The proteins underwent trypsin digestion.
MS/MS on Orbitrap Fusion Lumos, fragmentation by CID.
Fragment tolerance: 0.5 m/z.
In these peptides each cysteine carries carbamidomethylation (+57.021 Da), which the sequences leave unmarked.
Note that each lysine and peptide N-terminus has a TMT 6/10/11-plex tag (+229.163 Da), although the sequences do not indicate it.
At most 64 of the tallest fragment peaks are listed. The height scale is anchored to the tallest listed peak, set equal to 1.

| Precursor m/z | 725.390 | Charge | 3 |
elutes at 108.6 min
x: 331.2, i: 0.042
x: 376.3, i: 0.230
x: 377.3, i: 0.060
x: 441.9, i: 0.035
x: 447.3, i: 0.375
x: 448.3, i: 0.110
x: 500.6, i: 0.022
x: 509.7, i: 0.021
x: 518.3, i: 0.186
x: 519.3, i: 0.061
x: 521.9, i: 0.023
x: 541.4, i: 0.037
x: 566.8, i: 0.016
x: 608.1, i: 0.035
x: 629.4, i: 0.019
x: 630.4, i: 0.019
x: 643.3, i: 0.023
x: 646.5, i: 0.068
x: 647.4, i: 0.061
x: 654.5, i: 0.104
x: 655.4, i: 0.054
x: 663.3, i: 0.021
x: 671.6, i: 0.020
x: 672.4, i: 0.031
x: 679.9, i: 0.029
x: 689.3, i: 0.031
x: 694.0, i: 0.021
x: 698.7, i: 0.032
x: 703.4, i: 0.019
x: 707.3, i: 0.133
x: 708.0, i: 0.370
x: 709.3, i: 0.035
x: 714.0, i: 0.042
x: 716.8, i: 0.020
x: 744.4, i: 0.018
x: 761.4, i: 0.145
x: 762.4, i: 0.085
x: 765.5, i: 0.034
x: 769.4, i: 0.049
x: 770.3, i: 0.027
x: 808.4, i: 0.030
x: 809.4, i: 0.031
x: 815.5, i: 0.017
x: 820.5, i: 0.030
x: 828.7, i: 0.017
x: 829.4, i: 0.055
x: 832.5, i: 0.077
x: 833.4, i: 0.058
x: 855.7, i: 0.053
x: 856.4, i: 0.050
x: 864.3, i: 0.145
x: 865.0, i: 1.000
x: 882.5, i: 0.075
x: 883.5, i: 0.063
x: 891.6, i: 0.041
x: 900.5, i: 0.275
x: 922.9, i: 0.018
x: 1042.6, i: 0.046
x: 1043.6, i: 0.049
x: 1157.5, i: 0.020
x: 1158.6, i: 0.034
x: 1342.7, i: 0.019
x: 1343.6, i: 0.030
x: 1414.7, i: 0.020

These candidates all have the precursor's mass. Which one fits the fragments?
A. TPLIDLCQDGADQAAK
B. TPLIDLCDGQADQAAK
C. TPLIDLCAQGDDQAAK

Answer: B (TPLIDLCDGQADQAAK). Matches among the b and y ions: 16 for A, 18 for B and 14 for C.

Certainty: 0.99
Peak assignments: y1 = 376.3 | y2 = 447.3 | y3 = 518.3 | y4 = 646.5 | y5 = 761.4 | y6 = 832.5 | b1 = 331.2 | b3 = 541.4 | b4 = 654.5 | b5 = 769.4 | b6 = 882.5 | b7 = 1042.6 | b8 = 1157.5 | b9(2+) = 608.1 | b10 = 1342.7 | b11(2+) = 707.3 | b14(2+) = 864.3 | y13-18(2+) = 808.4 | y1 iso1 = 377.3 | y2 iso1 = 448.3 | y3 iso1 = 519.3 | b4 iso1 = 655.4 | y5 iso1 = 762.4 | b5 iso1 = 770.3